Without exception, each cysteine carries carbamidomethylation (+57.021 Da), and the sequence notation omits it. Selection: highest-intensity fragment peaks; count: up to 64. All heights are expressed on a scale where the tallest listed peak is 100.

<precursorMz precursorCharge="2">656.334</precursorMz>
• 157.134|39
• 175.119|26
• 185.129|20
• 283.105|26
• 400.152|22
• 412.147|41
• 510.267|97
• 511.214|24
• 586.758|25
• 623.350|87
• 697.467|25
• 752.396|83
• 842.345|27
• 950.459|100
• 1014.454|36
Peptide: LALDM[+15.9949]EIATYR
Reliability: 0.99
Formula: C57H94N14O19S
Observed mass: 1310.653 Da
Order not shown by the fragments: L1-A2, D4-M5, A8-Y10
What each peak is: a2 = 157.13, y1 = 175.12, b2 = 185.13, y4 = 510.27, y5 = 623.35, y6 = 752.40, y8-CH4SO = 950.46, y8 = 1014.45

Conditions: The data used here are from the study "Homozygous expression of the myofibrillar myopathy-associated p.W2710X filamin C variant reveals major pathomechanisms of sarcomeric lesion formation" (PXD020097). Organism: Mus musculus. Sample details: material: soleus muscle fiber sarcoplasm, laser-microdissected; extract: tryptic digest. Proteins were subjected to digestion with trypsin. The measurements were made on Q Exactive.